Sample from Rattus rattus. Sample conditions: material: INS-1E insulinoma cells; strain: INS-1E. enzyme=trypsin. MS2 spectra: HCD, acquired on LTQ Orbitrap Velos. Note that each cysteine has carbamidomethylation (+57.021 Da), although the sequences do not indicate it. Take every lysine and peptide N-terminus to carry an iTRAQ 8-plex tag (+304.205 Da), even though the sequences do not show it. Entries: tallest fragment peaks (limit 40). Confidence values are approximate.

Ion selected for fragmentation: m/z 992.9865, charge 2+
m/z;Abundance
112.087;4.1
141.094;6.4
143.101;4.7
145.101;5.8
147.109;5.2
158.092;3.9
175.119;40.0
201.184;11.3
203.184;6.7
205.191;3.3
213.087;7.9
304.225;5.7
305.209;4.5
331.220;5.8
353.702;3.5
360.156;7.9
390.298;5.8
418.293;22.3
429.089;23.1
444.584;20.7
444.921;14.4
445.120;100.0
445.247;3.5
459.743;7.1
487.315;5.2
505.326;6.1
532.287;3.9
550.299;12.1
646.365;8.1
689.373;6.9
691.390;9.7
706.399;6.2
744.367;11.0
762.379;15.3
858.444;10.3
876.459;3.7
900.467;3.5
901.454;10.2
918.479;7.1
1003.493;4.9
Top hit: LSADNM(ox)DPDFVERR
Match probability: 99%
PTMs: oxidation on M6; Molecular formula: C76[13C]7H133N24[15N]O29S; Calculated monoisotopic mass: 1983.9627 Da; Error: -2.1 ppm; Intensity explained: 39%; Bond coverage: 7 of 13; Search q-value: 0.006
What each peak is: 112.087 is imm. R-NH3, 158.092 is y1-NH3, 175.119 is y1, 305.209 is whole tag, 331.220 is y2, 360.156 is internal PDF, 390.298 is a1, 418.293 is b1, 459.743 is y7++, 487.315 is b2-H2O, 505.326 is b2, 532.287 is internal FVER, 689.373 is y5-NH3, 691.390 is b4, 706.399 is y5, 744.367 is internal PDFVER, 900.467 is y7-H2O, 901.454 is y7-NH3, 918.479 is y7, 1003.493 is b7-CH4SO